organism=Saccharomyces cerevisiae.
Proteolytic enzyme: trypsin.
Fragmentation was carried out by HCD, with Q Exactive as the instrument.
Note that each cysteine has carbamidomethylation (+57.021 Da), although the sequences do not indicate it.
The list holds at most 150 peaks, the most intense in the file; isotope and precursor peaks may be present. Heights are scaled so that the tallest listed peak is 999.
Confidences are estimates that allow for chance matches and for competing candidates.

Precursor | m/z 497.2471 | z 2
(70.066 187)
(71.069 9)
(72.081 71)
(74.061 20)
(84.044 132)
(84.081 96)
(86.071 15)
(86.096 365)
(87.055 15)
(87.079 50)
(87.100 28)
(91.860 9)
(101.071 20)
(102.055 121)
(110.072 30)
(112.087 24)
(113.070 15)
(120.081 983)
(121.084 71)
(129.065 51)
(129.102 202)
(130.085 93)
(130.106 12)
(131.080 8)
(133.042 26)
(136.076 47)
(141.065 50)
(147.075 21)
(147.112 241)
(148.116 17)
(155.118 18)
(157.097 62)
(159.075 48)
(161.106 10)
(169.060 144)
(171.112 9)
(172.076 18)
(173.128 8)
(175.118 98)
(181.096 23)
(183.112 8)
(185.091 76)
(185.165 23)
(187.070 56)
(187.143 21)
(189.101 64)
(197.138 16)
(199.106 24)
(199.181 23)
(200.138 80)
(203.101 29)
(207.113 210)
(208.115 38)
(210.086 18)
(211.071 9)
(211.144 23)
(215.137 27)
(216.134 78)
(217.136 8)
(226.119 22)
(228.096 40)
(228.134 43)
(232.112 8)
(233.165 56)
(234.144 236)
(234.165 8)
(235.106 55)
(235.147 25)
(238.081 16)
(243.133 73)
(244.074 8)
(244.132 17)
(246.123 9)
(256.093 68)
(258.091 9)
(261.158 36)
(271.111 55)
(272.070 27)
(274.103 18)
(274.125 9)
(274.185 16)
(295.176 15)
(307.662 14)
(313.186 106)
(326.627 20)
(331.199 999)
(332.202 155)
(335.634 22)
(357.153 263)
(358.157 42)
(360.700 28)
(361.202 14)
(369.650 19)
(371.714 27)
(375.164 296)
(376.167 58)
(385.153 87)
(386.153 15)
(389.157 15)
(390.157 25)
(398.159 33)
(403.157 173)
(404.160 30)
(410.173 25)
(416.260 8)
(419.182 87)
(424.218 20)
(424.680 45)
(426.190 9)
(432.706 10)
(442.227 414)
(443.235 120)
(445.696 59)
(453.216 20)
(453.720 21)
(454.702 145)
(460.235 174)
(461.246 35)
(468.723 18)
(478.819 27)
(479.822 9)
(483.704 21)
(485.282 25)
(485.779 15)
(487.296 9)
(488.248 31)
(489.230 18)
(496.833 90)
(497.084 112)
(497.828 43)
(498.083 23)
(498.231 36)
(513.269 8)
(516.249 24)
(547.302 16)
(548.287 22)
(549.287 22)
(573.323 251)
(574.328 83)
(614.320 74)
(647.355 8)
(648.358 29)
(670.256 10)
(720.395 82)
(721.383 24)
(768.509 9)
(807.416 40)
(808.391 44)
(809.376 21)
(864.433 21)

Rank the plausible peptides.
EGSFLEPSK
Reliability: firm

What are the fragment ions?
70.07 (imm. P); 71.07 (imm. P 13C); 84.04 (imm. E-18); 84.08 (imm. K-17); 86.10 (imm. L/I); 87.10 (imm. L/I 13C); 102.06 (a1); 120.08 (imm. F); 121.08 (imm. F 13C); 129.10 (y1-18); 130.09 (y1-17); 130.11 (y1-18 13C); 147.11 (y1); 148.12 (y1 13C); 157.10 (int. PS-28); 159.08 (a2); 169.06 (b2-18); 185.09 (int. PS); 187.07 (b2); 207.11 (int. SF-28); 208.12 (int. SF-28 13C); 215.14 (int. LE-28); 216.13 (y2-18); 217.14 (y2-18 13C); 233.17 (int. FL-28); 234.14 (y2); 235.11 (int. SF); 235.15 (y2 13C); 243.13 (int. LE); 256.09 (b3-18); 261.16 (int. FL); 274.10 (b3); 313.19 (y3-18); 331.20 (y3); 332.20 (y3 13C); 360.70 (y6^2+); 361.20 (y6^2+ 13C); 403.16 (b4-18); 404.16 (b4-18 13C); 424.22 (y8-17^2+); 442.23 (y4-18); 443.24 (y4-18 13C); 460.24 (y4); 488.25 (parent-18^2+); 516.25 (b5-18); 573.32 (y5); 574.33 (y5 13C); 720.40 (y6); 807.42 (y7); 864.43 (y8)

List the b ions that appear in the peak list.
b2 and b3.

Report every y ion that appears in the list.
y1, y2, y3, y4, y5, y6, y7 and y8.

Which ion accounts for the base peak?
The peak at m/z 331.199 is the ion y3, which here means the last 3 residues (PSK), charge 1+.

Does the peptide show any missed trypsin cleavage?
No.